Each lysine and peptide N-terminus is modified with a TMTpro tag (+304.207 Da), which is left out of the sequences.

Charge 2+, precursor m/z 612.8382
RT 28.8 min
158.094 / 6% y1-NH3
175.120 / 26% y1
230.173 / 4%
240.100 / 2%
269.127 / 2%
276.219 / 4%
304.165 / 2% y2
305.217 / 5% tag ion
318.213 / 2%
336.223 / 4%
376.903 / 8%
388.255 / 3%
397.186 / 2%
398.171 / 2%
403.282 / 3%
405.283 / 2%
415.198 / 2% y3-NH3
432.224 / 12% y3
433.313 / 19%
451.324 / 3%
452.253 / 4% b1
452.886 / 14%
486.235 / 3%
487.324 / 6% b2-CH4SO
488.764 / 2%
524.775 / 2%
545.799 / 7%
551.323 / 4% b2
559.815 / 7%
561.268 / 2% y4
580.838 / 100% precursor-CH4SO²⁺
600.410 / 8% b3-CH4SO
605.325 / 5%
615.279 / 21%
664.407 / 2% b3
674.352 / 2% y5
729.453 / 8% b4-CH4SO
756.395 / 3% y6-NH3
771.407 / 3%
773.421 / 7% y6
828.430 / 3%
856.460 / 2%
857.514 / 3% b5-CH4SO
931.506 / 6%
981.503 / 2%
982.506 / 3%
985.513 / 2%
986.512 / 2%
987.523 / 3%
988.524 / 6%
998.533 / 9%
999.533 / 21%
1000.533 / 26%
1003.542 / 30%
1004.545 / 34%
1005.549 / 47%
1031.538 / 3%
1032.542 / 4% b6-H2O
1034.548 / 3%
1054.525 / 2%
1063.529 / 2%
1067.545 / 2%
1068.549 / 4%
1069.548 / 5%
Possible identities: {"M[Oxidation]VLEQER": "90%"}
Mods: oxidation on M1
Formula: C45[13C]7H90N12[15N]2O17S
Share of listed intensity explained: 37%
Bond coverage: 6 of 6
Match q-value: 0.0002
Observed mass: 1223.662 Da

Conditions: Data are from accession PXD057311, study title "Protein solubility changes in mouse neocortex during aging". The sample material stems from Mus musculus. Conditions of this sample: run type: fraction series; material: neocortex; fraction: basic pH fraction 42. Protease for the digest: trypsin. Fragmentation was carried out by HCD, with Orbitrap Exploris 480 as the instrument.